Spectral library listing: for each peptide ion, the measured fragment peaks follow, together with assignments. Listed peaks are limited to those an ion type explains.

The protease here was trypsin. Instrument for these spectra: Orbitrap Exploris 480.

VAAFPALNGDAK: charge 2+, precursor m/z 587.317
120.0801	875	F immonium
129.1015	503	y1-H2O
130.0857	187	y1-NH3
143.1172	572	a2
147.1122	292	y1
171.1120	982	b2
200.1378	142	y2-H2O
201.1231	178	y2-NH3
218.1487	156	y2
242.1486	747	b3
244.0924	89	int(GDA)
393.2091	230	y8++
568.2730	222	int(PALNGD)
617.3291	179	y6
688.3572	120	y7
768.3900	128	y8-NH3
785.4127	999	y8
932.4711	136	y9
1003.5099	167	y10
Match confidence: 99%